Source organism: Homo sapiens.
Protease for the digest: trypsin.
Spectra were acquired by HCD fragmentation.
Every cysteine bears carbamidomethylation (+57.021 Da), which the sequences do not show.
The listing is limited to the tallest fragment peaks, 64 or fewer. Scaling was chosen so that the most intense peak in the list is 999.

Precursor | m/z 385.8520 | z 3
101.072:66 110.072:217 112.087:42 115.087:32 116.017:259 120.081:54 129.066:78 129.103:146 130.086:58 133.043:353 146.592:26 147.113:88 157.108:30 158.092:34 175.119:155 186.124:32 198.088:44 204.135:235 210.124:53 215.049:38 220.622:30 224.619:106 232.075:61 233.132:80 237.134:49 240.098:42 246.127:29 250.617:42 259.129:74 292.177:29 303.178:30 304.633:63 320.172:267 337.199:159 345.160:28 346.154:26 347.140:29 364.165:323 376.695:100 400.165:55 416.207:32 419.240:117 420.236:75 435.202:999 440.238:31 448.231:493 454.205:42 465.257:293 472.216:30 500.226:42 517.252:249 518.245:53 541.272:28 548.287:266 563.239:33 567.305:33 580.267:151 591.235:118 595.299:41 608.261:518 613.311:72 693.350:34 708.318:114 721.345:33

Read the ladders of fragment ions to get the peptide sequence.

The precursor ion at m/z 385.8520 carries charge 3+, so its neutral mass is 1154.534 Da.

y ladder, starting at 19.018 for water plus a proton, read from the C-terminus:
y1 147.113: +128.095 = K
y2 204.135: +57.022 = G
y3 364.165: +160.030 = C(+57.02)
y4 435.202: +71.037 = A
y5 548.287: +113.085 = L/I
y6 708.318: +160.031 = C(+57.02)
From the final y ion to the full peptide (MH+): 447.22 = residues left unassigned

b series, N-terminal end first, starting from the mass of a proton (1.007):
b2 320.172: +319.165 = maybe R + Y; order not shown
b3 448.231: +128.059 = Q
b4 608.261: +160.030 = C(+57.02)
b5 721.345: +113.084 = L/I

That gives [319.165]QCLACGK; these steps do not settle the rest. Each L may be isoleucine.

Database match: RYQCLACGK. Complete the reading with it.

RY accounts for the 319.165 gap (calc. 319.164).
Its calculated mass is 1154.532 Da, and the precursor gives 1154.534.

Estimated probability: 99%
Interpreted peaks:
435.202: y4
608.261: b4
448.231: b3
133.043: imm C(cam)
364.165: y3
320.172: b2
548.287: y5
204.135: y2
580.267: a4
129.103: y1-H2O
591.235: b4-NH3
708.318: y6
224.619: b3^2
147.113: y1
420.236: a3
101.072: imm Q
304.633: b4^2
232.075: AC internal
130.086: y1-NH3
500.226: y8^2
112.087: imm R-NH3
693.350: a5
721.345: b5
186.124: y2-H2O
292.177: a2
347.140: y3-NH3
345.160: CLA internal
346.154: y3-H2O